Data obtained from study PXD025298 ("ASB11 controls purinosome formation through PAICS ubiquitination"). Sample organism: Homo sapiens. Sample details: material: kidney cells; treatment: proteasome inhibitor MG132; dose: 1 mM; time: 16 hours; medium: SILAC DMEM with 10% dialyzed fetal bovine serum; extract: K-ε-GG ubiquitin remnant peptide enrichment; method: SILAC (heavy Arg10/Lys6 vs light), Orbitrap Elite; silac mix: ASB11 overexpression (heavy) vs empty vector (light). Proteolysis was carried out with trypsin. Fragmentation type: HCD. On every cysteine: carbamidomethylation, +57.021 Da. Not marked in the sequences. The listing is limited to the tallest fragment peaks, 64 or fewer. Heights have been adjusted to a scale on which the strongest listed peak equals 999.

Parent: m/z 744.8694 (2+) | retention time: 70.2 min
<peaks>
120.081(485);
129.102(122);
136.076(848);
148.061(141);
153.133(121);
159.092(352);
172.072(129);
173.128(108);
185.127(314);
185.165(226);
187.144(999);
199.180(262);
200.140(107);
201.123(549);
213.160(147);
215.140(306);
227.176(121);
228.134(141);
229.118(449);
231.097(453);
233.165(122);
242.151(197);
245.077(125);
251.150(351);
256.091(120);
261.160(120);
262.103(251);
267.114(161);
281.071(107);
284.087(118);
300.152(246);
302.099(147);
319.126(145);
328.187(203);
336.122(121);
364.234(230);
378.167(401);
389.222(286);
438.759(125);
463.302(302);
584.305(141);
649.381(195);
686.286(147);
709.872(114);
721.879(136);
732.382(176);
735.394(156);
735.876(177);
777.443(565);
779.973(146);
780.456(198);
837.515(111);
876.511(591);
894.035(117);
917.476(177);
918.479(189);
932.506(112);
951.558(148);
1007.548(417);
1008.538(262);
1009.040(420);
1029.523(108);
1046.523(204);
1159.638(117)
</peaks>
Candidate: HLIVWQVMYGNE
How sure: high, 99%
Alternatives: n/a
Elemental formula: C69H101N17O18S
Calculated mass: 1487.7231 Da
Intensity explained: 35%
Backbone bonds with an ion: 10 of 11
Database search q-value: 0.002
Cleavage: one end was not made by the enzyme
Annotation: 148.061 -> y1 | 262.103 -> y2 | 319.126 -> y3 | 251.150 -> b2 | 364.234 -> b3 | 463.302 -> b4 | 649.381 -> b5 | 777.443 -> b6 | 389.222 -> b6(2+) | 876.511 -> b7 | 438.759 -> b7(2+) | 1007.548 -> b8 | 245.077 -> y2-NH3 | 302.099 -> y3-NH3 | 136.076 -> immonium Y | 159.092 -> immonium W | 1008.538 -> b8 13C